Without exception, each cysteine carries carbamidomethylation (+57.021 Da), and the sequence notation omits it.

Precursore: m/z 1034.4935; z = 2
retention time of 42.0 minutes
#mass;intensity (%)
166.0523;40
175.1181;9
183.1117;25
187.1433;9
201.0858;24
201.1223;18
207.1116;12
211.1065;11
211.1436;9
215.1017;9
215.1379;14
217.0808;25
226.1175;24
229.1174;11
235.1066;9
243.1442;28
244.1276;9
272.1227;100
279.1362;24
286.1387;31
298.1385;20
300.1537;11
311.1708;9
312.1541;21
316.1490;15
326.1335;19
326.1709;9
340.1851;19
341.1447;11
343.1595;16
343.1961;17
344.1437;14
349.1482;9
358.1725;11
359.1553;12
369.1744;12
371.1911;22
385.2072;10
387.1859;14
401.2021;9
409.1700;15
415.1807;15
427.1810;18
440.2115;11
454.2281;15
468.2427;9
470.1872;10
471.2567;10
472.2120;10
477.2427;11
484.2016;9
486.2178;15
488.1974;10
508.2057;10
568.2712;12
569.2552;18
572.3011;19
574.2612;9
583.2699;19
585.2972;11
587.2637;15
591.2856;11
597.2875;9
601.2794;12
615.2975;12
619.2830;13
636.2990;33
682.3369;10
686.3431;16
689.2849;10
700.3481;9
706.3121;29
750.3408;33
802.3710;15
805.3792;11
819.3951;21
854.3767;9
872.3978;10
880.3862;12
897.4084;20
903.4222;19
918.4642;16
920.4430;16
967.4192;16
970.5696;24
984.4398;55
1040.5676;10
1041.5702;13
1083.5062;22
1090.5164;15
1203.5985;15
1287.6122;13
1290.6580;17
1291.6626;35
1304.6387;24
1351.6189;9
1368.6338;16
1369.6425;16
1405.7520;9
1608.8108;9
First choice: AAEVDTLGDLVSFNKNDLM[+15.9949]
How sure: near certain
Elemental formula: C88H142N22O33S; Monoisotopic mass: 2066.9830 Da; Error: -5.1 ppm; Bond coverage: 14 of 18; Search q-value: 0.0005; Measured neutral mass: 2066.972 Da; Peptide ends: one end was not made by the enzyme; Stretches of unproven order: A1-E3, G8-D9, N16-D17
Labelled peaks: 272.12 = b3+; 984.44 = y8+; 166.05 = y1+; 636.30 = y5+; 750.34 = y6+; 286.14 = int(LGD); 279.14 = y2+; 1304.64 = y12-CH4SO+; 1083.51 = y9+; 371.19 = b4+; 897.41 = y7+; 298.14 = int(VDT-H2O); 326.13 = int(EVD-H2O); 572.30 = y5-CH4SO+; 569.26 = b6-H2O+; 343.20 = a4+; 920.44 = y8-CH4SO+; 686.34 = y6-CH4SO+; 1369.64 = y12+ isotope; 967.42 = y8-NH3+; 343.16 = int(NDL); 1368.63 = y12+; 587.26 = b6+; 486.22 = b5+; 415.18 = int(AEVD); 316.15 = int(VDT); 215.14 = y2-CH4SO+; 344.14 = int(EVD); 387.19 = int(DTLG); 880.39 = y7-NH3+; 300.15 = int(AEV); 477.24 = int(SFNK); 358.17 = int(KND); 682.34 = b7-H2O+; 385.21 = int(GDLV); 472.21 = int(NKND); 872.40 = b9+; 508.21 = y4+; 471.26 = int(KNDL); 700.35 = b7+; 349.15 = int(SFN); 854.38 = b9-H2O+; 1351.62 = y12-NH3+; 244.13 = a3+

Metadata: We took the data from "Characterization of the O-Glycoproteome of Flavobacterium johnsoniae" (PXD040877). The sample analysed here came from Flavobacterium johnsoniae UW101. Experimental condition: strain: UW101; material: soluble fraction; extract: SDS-PAGE gel bands, trypsin digest. Enzyme used for proteolysis: trypsin. Note that the instrument was Orbitrap Fusion Lumos.